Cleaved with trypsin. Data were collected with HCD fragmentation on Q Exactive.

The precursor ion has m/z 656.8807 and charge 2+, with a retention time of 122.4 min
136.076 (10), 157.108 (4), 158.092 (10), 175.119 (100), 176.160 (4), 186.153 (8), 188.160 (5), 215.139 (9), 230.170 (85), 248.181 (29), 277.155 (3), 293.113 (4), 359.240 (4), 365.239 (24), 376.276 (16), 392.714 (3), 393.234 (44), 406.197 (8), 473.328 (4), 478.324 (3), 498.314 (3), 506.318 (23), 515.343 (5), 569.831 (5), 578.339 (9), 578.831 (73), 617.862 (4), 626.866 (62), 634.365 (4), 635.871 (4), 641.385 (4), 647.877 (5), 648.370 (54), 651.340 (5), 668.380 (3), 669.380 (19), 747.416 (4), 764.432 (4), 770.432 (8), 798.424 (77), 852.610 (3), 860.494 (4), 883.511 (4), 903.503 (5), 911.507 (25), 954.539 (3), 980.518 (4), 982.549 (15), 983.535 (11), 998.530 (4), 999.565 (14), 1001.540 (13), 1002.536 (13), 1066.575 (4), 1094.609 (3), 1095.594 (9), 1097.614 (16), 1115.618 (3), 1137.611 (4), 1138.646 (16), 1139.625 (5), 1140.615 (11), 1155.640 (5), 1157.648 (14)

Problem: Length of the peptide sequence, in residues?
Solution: The peptide is 8 residues long.

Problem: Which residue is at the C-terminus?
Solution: Arginine (R).

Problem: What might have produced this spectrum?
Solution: [+229.1629]-YLYEIARR
How sure: 99%

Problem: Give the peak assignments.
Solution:
136.08 → Y immonium
157.11 → y1-H2O
158.09 → y1-NH3
175.12 → y1
230.17 → cleaved tag
277.16 → int LY
293.11 → int YE
365.24 → a1
393.23 → b1
406.20 → int LYE
478.32 → a2
498.31 → y4-NH3
506.32 → b2
515.34 → y4
569.83 → b7++
641.39 → a3
647.88 → prec-H2O++
648.37 → prec-NH3++
669.38 → b3
770.43 → a4
798.42 → b4
883.51 → a5
903.50 → y7-NH3
911.51 → b5
982.55 → b6
1138.65 → b7

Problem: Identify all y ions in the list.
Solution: y1 and y4.

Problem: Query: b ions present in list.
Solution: b1, b2, b3, b4, b5, b6 and b7.

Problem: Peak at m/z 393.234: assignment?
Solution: You are looking at b1 at m/z 393.234, which corresponds to the first residue (Y), charge 1+.

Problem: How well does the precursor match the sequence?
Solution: The calculated m/z equals 656.8824; accordingly, the error equals -2.6 ppm.